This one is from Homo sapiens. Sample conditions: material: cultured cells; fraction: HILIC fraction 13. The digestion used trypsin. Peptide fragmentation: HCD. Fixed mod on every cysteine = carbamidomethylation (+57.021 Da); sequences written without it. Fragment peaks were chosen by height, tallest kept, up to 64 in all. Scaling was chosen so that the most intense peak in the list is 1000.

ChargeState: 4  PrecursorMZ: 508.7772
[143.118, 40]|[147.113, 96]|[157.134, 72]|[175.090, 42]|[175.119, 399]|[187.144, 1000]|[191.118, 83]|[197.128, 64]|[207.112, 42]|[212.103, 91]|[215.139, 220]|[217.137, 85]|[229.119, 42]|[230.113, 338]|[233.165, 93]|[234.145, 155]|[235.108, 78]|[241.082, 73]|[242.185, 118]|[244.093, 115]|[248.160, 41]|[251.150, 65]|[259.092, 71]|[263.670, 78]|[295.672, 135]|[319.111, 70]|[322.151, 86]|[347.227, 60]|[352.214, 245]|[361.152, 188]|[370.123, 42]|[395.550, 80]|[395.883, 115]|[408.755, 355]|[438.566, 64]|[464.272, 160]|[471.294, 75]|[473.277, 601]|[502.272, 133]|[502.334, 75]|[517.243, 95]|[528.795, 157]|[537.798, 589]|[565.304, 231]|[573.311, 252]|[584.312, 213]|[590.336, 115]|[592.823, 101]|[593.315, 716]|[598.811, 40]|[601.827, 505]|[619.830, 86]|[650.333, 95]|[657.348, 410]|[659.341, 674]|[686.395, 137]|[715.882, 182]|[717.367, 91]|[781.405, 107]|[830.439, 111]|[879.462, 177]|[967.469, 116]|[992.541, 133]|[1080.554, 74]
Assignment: LKTQMLDQEELLASTRR
Reliability: 99%
PTMs: none
Molecular formula: C85H150N26O29S
Theoretical neutral mass: 2031.0783 Da
Precursor error: +0.7 ppm
Matched intensity: 61%
Neutral mass: 2031.080 Da
Order taken from the database: L1-K2, T3-Q4, A13-R16
Peak annotations: y1 175.119 | int(TQ-18) 212.103 | int(LD) 229.119 | int(TQ) 230.113 | int(EE-18) 241.082 | b2 242.185 | int(DQ) 244.093 | y4-18^2+ 251.150 | int(EE) 259.092 | y5^2+ 295.672 | y6^2+ 352.214 | int(TQM) 361.152 | y7^2+ 408.755 | y8-18^2+ 464.272 | b4 471.294 | y8^2+ 473.277 | y4-17 502.272 | y9-18^2+ 528.795 | y9^2+ 537.798 | y5-17 573.311 | y5 590.336 | y10-18^2+ 592.823 | y10-17^2+ 593.315 | y10^2+ 601.827 | y11-18^2+ 650.333 | y11^2+ 659.341 | y6-17 686.395 | y12^2+ 715.882 | y13^2+ 781.405 | b7 830.439